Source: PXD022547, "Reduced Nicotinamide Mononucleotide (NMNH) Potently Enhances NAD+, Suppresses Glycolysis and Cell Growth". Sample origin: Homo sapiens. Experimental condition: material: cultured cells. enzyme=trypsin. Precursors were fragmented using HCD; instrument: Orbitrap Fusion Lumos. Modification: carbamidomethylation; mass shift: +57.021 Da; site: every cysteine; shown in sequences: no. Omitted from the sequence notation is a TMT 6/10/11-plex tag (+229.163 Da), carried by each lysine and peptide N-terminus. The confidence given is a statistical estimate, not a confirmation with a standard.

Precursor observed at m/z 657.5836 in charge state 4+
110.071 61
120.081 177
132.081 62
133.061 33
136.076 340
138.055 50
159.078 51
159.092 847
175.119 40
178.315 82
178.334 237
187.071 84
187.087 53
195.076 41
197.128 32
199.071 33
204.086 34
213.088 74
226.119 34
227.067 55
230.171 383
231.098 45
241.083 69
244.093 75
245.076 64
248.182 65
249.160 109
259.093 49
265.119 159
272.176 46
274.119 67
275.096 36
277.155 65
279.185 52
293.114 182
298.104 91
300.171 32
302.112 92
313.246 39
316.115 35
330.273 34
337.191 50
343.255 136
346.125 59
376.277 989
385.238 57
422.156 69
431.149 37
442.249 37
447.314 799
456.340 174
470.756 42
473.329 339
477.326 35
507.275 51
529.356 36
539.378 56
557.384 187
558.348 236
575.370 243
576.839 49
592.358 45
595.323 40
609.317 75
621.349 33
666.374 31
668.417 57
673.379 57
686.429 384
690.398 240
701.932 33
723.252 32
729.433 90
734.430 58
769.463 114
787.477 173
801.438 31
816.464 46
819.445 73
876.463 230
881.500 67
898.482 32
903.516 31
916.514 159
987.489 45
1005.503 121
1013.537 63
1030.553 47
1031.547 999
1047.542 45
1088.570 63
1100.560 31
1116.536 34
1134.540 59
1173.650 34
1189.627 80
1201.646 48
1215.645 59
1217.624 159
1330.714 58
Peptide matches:
1. LLTETEDWLYEEGEDQAK (99%)
Elemental formula: C111[13C]8H181N23[15N]2O41 | Monoisotopic mass: 2626.3056 Da | Mass error: -0.1 ppm | Organism: Homo sapiens | Observed mass: 2626.305 Da | Stretches of unproven order: none
Ion assignments:
136.076  immonium Y
159.078  int EG-CO
159.092  immonium W
187.071  int EG
213.088  int TE-H2O
227.067  int ED-H2O
230.171  cleaved tag
231.098  int TE
241.083  int EE-H2O
244.093  int DQ
245.076  int ED
249.160  int LY-CO
259.093  int EE
265.119  int YE-CO
272.176  int WL-CO
274.119  int DW-CO
277.155  int LY
293.114  int YE
298.104  int EEG-H2O
300.171  int WL
302.112  int DW
316.115  int EEG
337.191  y4-NH3++
343.255  b1
346.125  int TED
376.277  y1
422.156  int YEE
447.314  y2
456.340  b2
539.378  b3-H2O
557.384  b3
558.348  y3-NH3
575.370  y3
668.417  b4-H2O
673.379  y4-NH3
686.429  b4
690.398  y4
769.463  b5-H2O
787.477  b5
801.438  y5-H2O
819.445  y5
876.463  y6
916.514  b6
987.489  y7-H2O
1005.503  y7
1013.537  b7-H2O
1031.547  b7
1116.536  y8-H2O
1134.540  y8
1189.627  a8
1217.624  b8
1330.714  b9